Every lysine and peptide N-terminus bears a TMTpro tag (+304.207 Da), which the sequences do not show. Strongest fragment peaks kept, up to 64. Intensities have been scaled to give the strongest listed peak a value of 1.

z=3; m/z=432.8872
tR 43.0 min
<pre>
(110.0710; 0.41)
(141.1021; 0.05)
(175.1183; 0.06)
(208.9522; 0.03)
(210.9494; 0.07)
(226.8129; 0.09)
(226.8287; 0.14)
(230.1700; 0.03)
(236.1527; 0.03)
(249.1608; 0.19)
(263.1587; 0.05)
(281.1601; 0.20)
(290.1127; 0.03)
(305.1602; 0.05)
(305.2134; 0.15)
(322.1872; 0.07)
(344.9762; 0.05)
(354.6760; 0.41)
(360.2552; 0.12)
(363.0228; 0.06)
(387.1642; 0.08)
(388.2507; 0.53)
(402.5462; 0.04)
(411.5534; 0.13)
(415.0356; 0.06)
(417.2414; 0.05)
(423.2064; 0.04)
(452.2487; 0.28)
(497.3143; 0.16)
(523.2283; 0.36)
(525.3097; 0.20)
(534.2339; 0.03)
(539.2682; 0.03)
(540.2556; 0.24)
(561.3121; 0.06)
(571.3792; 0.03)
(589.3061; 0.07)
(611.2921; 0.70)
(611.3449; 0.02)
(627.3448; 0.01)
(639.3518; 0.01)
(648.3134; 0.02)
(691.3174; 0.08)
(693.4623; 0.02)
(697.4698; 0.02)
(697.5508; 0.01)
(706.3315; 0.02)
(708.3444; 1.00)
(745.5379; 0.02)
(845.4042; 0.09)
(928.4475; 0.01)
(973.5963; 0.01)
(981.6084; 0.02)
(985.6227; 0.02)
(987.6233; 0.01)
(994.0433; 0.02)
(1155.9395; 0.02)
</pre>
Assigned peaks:
* 110.07 = immonium H
* 175.12 = y1
* 290.11 = internal AW(+31.99)
* 305.16 = y2-NH3
* 305.21 = cleaved tag
* 322.19 = y2
* 354.68 = y5^2
* 387.16 = internal PAW(+31.99)
* 411.55 = parent-CH4SO^3
* 423.21 = y6^2
* 452.25 = b1
* 523.23 = y3-NH3
* 525.31 = b2-CH4SO
* 534.23 = internal PAW(+31.99)F
* 540.26 = y3
* 561.31 = a2
* 589.31 = b2
* 611.29 = y4
* 691.32 = y5-NH3
* 708.34 = y5
* 845.40 = y6
Candidate: M(+15.99)HPAW(+31.99)FR - very likely
Elemental formula: C53[13C]7H86N14[15N]2O14S | Theoretical neutral mass: 1295.6406 Da | Error: -0.6 ppm | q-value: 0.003 | Observed mass: 1295.640 Da

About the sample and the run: The digest was prepared with trypsin. Acquired on Orbitrap Fusion Lumos.